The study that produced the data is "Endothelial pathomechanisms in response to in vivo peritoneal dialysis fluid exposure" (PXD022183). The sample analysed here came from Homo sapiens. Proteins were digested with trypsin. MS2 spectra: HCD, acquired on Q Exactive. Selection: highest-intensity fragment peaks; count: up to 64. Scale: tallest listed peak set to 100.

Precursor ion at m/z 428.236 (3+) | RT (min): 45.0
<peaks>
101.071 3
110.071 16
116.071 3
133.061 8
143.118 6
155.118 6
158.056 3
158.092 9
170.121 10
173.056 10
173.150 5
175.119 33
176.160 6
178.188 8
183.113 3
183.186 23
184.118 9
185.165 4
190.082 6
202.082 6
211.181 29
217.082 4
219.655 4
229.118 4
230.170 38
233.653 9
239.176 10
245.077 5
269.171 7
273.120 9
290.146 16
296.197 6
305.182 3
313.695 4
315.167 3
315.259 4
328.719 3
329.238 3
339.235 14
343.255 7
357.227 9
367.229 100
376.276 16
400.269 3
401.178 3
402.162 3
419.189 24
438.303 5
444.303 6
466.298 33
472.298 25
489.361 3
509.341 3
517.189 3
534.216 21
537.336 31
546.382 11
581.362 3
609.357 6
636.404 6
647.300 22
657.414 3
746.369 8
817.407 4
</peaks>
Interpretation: [TMT6plex]-HVAVLDEDR (confidence 99%)
Theoretical neutral mass: 1281.6880 Da
Bond coverage: 8 of 8
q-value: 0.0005
Protein match: Hexokinase-3 (HK3, P52790)
Precursor neutral mass: 1281.686 Da
Residues whose order the peaks leave open: none
Explained peaks:
<peaks>
101.071 3 [n/a]
110.071 16 [Imm-H]
116.071 3 [n/a]
133.061 8 [n/a]
143.118 6 [n/a]
155.118 6 [n/a]
158.056 3 [n/a]
158.092 9 [y1-NH3]
170.121 10 [n/a]
173.056 10 [n/a]
173.150 5 [n/a]
175.119 33 [y1]
176.160 6 [n/a]
178.188 8 [n/a]
183.113 3 [n/a]
183.186 23 [n/a]
184.118 9 [b1++]
185.165 4 [n/a]
190.082 6 [n/a]
202.082 6 [n/a]
211.181 29 [n/a]
217.082 4 [internal DE-CO]
219.655 4 [n/a]
229.118 4 [internal LD]
230.170 38 [cleaved tag]
233.653 9 [b2++]
239.176 10 [n/a]
245.077 5 [internal DE]
269.171 7 [b3++]
273.120 9 [y2-NH3]
290.146 16 [y2]
296.197 6 [n/a]
305.182 3 [n/a]
313.695 4 [n/a]
315.167 3 [n/a]
315.259 4 [n/a]
328.719 3 [n/a]
329.238 3 [n/a]
339.235 14 [a1]
343.255 7 [n/a]
357.227 9 [n/a]
367.229 100 [b1]
376.276 16 [n/a]
400.269 3 [n/a]
401.178 3 [y3-H2O]
402.162 3 [y3-NH3]
419.189 24 [y3]
438.303 5 [a2]
444.303 6 [n/a]
466.298 33 [b2]
472.298 25 [n/a]
489.361 3 [n/a]
509.341 3 [a3]
517.189 3 [y4-NH3]
534.216 21 [y4]
537.336 31 [b3]
546.382 11 [n/a]
581.362 3 [n/a]
609.357 6 [n/a]
636.404 6 [b4]
647.300 22 [y5]
657.414 3 [n/a]
746.369 8 [y6]
817.407 4 [y7]
</peaks>